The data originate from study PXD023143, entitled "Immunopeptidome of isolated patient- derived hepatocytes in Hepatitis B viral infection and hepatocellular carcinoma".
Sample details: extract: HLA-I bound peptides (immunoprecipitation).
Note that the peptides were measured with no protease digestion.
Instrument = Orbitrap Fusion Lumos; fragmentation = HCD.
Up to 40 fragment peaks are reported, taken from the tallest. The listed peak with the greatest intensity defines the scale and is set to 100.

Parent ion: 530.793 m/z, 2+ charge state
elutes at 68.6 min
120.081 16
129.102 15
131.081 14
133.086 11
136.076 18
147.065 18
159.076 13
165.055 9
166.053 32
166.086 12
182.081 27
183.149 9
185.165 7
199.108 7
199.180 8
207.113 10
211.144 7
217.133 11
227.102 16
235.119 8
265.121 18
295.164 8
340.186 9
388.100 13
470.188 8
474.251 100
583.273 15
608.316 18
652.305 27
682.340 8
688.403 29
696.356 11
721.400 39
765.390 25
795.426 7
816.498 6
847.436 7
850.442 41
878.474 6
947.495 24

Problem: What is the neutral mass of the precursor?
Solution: 1059.571 Da, obtained as 2 × (m/z − 1.00728).

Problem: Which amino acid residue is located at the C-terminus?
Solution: The residue is phenylalanine (F).

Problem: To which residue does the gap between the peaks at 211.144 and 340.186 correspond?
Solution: Subtraction gives 129.042, which matches the residue mass of glutamate (E) (129.043).

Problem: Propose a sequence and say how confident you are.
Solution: LPELNTRAF [near certain]

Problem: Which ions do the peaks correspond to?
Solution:
mz,ion
120.08,immonium F
166.09,y1
183.15,a2
199.11,int PE-CO
211.14,b2
227.10,int PE
340.19,b3
474.25,y8^2
608.32,y5
721.40,y6
850.44,y7
878.47,b8-NH3
947.50,y8